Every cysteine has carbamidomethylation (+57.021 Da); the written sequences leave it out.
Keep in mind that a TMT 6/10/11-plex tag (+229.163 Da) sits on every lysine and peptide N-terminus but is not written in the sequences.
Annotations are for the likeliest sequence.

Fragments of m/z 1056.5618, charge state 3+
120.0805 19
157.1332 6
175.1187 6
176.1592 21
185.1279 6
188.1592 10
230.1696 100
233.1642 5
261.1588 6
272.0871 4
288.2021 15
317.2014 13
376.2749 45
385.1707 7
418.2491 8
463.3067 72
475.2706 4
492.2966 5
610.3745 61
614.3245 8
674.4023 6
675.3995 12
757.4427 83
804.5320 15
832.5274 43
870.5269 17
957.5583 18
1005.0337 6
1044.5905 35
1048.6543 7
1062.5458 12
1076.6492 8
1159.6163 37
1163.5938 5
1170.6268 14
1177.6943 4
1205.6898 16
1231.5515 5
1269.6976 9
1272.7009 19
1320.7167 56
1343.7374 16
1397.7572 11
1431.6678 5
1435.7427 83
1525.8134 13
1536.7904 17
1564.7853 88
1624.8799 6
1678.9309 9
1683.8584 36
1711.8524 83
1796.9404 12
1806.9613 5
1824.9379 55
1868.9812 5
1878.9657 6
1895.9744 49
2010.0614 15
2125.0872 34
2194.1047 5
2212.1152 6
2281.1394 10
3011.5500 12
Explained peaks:
376.2749	y1
463.3067	y2
610.3745	y3
757.4427	y4
870.5269	y5
957.5583	y6
1044.5905	y7
1159.6163	y8
1272.7009	y9
1343.7374	y10
317.2014	b1
418.2491	b2
475.2706	b3
832.5274	b4
1076.6492	b6
1205.6898	b7
1320.7167	b8
1435.7427	b9
1564.7853	b10
1711.8524	b11
1824.9379	b12
1895.9744	b13
1005.0337	b14 2+
1062.5458	b15 2+
2194.1047	b16-NH3
2281.1394	b17-NH3
804.5320	a4
1048.6543	a6
1177.6943	a7
1536.7904	a10
1683.8584	a11
1796.9404	a12
157.1332	int(LA-CO)
185.1279	int(LA)
233.1642	int(FL-CO)
261.1588	int(FL)
120.0805	immonium F
230.1696	intact tag
Matches:
1. STGKPFEDDEFLAIDSSIFFSK | 0.99
Mods: only the fixed ones
Elemental formula: C138[13C]12H226N27[15N]3O44
Calculated mass: 3166.6683 Da
Share of listed intensity explained: 82%
From protein: Uncharacterized protein (NEMVEDRAFT_v1g243450, A7S7W7)
Location: 15-36
Species: Nematostella vectensis

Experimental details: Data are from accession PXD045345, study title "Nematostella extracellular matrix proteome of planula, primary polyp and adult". The sample derives from Nematostella vectensis. Sample details: material: decellularized mesoglea (extracellular matrix). Digestion: trypsin. The data come from Q Exactive.